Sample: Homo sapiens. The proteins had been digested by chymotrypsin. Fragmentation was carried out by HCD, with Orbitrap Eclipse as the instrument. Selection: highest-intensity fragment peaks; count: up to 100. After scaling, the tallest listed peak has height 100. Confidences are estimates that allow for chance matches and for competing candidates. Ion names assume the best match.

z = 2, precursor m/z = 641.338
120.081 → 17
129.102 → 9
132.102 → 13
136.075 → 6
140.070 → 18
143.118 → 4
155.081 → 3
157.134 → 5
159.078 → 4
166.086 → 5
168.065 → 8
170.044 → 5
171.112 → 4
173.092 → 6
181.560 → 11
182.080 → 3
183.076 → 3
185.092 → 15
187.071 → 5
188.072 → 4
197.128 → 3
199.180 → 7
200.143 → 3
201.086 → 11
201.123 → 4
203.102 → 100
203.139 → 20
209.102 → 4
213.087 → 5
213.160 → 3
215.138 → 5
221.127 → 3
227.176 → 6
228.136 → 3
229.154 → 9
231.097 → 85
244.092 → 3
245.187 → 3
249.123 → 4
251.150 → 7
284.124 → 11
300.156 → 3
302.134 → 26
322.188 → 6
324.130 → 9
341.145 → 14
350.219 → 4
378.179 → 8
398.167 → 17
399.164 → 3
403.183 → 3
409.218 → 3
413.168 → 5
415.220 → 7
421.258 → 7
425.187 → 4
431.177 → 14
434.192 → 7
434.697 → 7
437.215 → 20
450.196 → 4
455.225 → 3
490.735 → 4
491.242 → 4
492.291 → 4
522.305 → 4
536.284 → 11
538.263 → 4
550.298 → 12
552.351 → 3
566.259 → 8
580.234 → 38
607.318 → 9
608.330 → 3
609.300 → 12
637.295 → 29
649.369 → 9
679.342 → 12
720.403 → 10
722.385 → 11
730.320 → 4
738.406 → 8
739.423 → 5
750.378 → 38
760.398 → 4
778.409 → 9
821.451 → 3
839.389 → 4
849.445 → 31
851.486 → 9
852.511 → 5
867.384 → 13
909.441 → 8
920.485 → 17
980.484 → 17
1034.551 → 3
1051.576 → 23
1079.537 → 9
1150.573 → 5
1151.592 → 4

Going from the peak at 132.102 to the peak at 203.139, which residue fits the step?
Subtraction gives 71.037, which matches the residue mass of alanine (A) (71.037).

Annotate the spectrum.
132.102: y1+ +L; 203.139: y2+ +A; 552.351: y5+ +HLV; 738.406: y7+ +DA; 1051.576: y10+ +AEI; 231.097: b2+ +TE; 302.134: b3+ +A; 431.177: b4+ +E; 730.320: b7+ +IDA; 867.384: b8+ +H; 434.192: b8++; 490.735: b9++ +L; 1079.537: b10+ +V; 1150.573: b11+ +A; 720.403: y7-H2O+; 213.087: b2-H2O+; 284.124: b3-H2O+; 413.168: b4-H2O+; 425.187: b8-H2O++; 203.102: a2+; 403.183: a4+; 839.389: a8+; 300.156: int(IDA); 322.188: int(AHL); 324.130: int(DAH); 350.219: int(HLV); 421.258: int(AHLV); 437.215: int(IDAH); 434.697: b8++ M+1

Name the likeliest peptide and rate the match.
  TEAEIDAHLVAL, probability 99%

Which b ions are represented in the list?
b2, b3, b4, b7, b8, b9, b10 and b11.

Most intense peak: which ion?
Identity of m/z 203.102: a2+ - the first 2 residues (TE), charge 1+, minus CO.

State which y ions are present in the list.
y1, y2, y5, y7 and y10.